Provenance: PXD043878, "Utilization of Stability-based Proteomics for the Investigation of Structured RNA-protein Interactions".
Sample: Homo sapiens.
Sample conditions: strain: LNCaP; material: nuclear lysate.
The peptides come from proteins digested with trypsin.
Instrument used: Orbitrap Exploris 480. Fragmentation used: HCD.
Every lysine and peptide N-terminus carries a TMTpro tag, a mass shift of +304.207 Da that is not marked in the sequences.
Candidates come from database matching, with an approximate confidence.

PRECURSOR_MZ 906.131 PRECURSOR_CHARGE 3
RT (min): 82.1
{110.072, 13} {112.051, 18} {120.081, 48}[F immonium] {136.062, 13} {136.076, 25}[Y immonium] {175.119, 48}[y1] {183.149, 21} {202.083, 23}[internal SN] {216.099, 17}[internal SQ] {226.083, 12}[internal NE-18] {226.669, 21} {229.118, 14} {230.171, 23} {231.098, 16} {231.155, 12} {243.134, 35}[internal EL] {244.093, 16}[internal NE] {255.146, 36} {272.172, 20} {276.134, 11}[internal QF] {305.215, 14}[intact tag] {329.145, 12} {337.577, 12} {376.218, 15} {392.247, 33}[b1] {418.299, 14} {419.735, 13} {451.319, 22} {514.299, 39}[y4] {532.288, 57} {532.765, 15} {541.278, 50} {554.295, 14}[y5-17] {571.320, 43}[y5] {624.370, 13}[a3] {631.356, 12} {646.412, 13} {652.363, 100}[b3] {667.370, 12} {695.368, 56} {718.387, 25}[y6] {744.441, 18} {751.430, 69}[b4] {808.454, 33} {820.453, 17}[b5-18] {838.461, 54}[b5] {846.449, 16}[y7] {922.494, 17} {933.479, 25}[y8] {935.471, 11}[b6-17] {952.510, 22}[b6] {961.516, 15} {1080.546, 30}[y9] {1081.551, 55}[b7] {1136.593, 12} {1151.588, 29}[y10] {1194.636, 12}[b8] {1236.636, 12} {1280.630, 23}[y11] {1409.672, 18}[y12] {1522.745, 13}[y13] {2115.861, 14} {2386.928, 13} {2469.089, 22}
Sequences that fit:
* SPYVSNELLEEAFSQFGPIER: 99%
PTMs: only the fixed ones
Elemental formula: C117[13C]7H187N27[15N]2O39
Monoisotopic mass: 2715.3717 Da
Intensity explained: 58%
Backbone bonds with an ion: 17 of 20
From protein: Splicing factor, proline- and glutamine-rich (SFPQ, P23246)
Residues the ladder does not order: P2-Y3, P18-E20